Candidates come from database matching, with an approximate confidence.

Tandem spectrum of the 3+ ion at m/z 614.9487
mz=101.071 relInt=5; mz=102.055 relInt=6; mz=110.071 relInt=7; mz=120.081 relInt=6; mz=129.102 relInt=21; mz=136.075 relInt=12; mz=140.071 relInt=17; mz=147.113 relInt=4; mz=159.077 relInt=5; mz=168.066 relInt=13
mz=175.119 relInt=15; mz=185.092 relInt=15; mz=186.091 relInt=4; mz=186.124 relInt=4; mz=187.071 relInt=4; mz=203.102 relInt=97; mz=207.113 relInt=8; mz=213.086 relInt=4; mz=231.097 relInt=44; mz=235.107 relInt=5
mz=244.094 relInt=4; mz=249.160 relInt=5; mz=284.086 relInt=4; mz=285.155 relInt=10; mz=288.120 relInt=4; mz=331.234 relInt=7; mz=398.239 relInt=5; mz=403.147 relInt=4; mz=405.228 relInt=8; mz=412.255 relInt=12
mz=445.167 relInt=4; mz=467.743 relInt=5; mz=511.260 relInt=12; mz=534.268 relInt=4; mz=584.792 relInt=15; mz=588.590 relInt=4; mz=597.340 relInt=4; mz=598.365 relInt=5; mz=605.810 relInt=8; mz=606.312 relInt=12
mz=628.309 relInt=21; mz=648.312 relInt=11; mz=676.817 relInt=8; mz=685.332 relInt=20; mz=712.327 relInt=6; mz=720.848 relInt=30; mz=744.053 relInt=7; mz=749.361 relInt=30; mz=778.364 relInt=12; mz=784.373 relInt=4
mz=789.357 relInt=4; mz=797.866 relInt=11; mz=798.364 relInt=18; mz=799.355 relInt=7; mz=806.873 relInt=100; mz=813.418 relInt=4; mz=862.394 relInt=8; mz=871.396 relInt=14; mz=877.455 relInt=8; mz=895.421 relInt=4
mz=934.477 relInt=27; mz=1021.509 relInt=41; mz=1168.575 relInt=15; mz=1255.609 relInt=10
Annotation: 175.119 [y1] | 405.228 [y3] | 534.268 [y4] | 648.312 [y5] | 749.361 [y6] | 877.455 [y7] | 934.477 [y8] | 467.743 [y8(2+)] | 1021.509 [y9] | 511.260 [y9(2+)] | 1168.575 [y10] | 584.792 [y10(2+)] | 1255.609 [y11] | 628.309 [y11(2+)] | 685.332 [y12(2+)] | 720.848 [y13(2+)] | 778.364 [y14(2+)] | 806.873 [y15(2+)] | 871.396 [y16(2+)] | 231.097 [b2] | 288.120 [b3] | 403.147 [b4] | 676.817 [y12-NH3(2+)] | 797.866 [y15-H2O(2+)] | 798.364 [y15-NH3(2+)] | 862.394 [y16-H2O(2+)] | 213.086 [b2-H2O] | 203.102 [a2] | 159.077 [internal EG-CO] | 186.124 [internal GK] | 187.071 [internal EG] | 207.113 [internal SF-CO] | 235.107 [internal SF] | 244.094 [internal NE] | 102.055 [imm(E)] | 120.081 [imm(F)]
Top hit: TEGDANSFSGKTNEMVR
Probability: 99%
Alternatives: nothing close
Share of listed intensity explained: 75%
Species: Akkermansia muciniphila
Precursor neutral mass: 1841.824 Da
Stretches of unproven order: M15-V16

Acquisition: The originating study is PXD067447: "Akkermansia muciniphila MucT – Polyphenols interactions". The sample is from Akkermansia muciniphila ATCC BAA-835. Peptides were produced with trypsin as the protease. The spectra come from Orbitrap Exploris 480, and fragmentation was by HCD.